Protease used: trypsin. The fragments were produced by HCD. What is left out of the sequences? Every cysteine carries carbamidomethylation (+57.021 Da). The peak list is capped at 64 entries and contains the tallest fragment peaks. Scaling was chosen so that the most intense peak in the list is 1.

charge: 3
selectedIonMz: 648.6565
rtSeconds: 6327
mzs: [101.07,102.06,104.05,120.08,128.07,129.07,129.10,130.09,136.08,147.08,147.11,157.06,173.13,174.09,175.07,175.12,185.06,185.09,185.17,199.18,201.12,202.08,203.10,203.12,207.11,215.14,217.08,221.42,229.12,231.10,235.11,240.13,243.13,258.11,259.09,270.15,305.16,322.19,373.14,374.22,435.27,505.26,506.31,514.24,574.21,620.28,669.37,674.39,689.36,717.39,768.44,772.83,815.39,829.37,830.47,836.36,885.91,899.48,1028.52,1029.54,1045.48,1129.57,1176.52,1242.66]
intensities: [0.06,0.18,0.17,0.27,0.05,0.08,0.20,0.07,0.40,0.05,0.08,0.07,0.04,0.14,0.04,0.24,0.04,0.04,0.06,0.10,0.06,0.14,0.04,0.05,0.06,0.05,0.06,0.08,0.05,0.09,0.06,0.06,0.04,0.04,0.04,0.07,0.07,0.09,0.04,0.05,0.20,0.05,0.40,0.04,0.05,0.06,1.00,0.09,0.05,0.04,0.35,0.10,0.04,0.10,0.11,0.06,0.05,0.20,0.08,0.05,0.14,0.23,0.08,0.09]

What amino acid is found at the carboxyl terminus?
R (arginine).

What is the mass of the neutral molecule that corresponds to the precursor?
Using (m/z − 1.00728) × 3, the mass is 1942.948 Da.

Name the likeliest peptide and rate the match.
NSDEQKITEMVYAIFR
Match probability: 0.99

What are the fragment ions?
101.07: immonium Q, 102.06: immonium E, 104.05: immonium M, 120.08: immonium F, 136.08: immonium Y, 174.09: a2, 175.12: y1, 185.06: b2-17, 202.08: b2, 203.10: TE-28 internal, 207.11: YA-28 internal, 215.14: IT internal, 231.10: TE internal, 235.11: YA internal, 258.11: EQ internal, 305.16: y2-17, 322.19: y2, 373.14: DEQ internal, 435.27: y3, 506.31: y4, 514.24: b9-18^2, 574.21: b5, 669.37: y5, 768.44: y6, 815.39: b7, 899.48: y7, 1028.52: y8, 1045.48: b9, 1129.57: y9, 1176.52: b10, 1242.66: y10

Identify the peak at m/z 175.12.
m/z 175.12 = y1; the last residue (R), charge 1+.

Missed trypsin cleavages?
1 found, after K6.

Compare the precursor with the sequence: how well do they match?
From the calculated m/z, 648.6559, an error of +0.9 ppm follows.